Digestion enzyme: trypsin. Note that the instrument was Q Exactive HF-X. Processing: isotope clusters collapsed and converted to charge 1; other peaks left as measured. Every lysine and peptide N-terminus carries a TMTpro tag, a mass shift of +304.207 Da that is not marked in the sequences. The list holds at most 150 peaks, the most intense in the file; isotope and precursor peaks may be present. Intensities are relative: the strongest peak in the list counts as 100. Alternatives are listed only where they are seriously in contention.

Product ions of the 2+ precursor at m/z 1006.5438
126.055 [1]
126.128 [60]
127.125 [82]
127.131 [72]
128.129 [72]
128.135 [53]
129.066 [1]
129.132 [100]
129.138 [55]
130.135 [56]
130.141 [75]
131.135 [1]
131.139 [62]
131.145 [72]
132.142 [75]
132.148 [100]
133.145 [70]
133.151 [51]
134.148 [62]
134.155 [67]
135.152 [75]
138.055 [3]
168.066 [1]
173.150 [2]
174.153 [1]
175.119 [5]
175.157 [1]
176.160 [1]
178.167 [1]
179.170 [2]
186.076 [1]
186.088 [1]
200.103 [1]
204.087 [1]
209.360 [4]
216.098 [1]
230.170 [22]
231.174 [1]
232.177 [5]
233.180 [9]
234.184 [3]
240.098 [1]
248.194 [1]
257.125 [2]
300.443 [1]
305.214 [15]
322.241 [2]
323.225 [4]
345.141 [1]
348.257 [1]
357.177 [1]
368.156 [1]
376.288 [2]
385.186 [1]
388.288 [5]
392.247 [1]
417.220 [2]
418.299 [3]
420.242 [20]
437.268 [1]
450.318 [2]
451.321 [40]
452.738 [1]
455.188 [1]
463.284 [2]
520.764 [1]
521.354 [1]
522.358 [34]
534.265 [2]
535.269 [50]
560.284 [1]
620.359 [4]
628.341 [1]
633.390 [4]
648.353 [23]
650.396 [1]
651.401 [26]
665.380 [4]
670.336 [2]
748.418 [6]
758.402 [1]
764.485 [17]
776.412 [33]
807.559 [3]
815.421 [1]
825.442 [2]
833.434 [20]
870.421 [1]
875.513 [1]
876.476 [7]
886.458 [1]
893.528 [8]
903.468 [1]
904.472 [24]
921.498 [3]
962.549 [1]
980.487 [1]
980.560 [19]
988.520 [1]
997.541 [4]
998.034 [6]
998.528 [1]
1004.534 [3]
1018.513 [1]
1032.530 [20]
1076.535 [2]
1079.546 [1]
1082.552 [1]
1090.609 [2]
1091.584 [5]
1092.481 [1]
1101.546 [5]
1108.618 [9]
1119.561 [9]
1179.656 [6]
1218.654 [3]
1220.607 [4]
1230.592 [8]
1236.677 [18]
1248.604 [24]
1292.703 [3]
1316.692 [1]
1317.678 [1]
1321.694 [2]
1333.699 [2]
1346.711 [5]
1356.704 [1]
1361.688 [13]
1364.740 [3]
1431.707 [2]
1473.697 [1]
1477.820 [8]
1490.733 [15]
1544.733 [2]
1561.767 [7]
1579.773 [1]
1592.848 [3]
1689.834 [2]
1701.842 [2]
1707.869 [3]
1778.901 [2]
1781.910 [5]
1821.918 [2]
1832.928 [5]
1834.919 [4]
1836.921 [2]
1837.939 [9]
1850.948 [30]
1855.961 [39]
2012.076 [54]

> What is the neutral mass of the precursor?
M = (m/z − 1.00728) × 2 = 2011.073 Da.

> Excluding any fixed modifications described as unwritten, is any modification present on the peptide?
Negative.

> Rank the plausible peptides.
DDLQGAQSEIEAK, probability 99%

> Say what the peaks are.
tag reporter	126.128
tag reporter	127.125
tag reporter	127.131
tag reporter	128.129
tag reporter	128.135
int(GA)	129.066
tag reporter	129.132
tag reporter	129.138
tag reporter	130.135
tag reporter	130.141
tag reporter	131.135
tag reporter	131.139
tag reporter	131.145
tag reporter	132.142
tag reporter	132.148
tag reporter	133.145
tag reporter	133.151
tag reporter	134.148
tag reporter	134.155
tag reporter	135.152
int(QG)	186.088
int(AQ)	200.103
int(QS)	216.098
int(QGA)	257.125
cleaved tag	305.214
int(QSE)	345.141
int(DLQ)	357.177
int(QGAQ)	385.186
a1+	392.247
b1+	420.242
y1+	451.321
y2+	522.358
b2+	535.269
a3+	620.359
y3-H2O+	633.390
b3+	648.353
y3+	651.401
a4+	748.418
b4-H2O+	758.402
y4+	764.485
b4+	776.412
b5-H2O+	815.421
b5+	833.434
y5-H2O+	875.513
a6+	876.476
b6-H2O+	886.458
y5+	893.528
b6+	904.472
y6-H2O+	962.549
y6+	980.560
precursor-H2O++	997.541
precursor-H2O++ isotope	998.034
precursor-H2O++ 2nd isotope	998.528
a7+	1004.534
b7+	1032.530
y7-H2O+	1090.609
y7-NH3+	1091.584
b8-H2O+	1101.546
y7+	1108.618
b8+	1119.561
y8+	1179.656
a9+	1220.607
b9-H2O+	1230.592
y9+	1236.677
b9+	1248.604
a10+	1333.699
b10+	1361.688
y10+	1364.740
b11-NH3+	1473.697
y11+	1477.820
b11+	1490.733
b12-NH3+	1544.733
b12+	1561.767
y12+	1592.848
precursor+	2012.076

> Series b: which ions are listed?
b1, b2, b3, b4, b5, b6, b7, b8, b9, b10, b11 and b12.

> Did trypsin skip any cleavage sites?
None.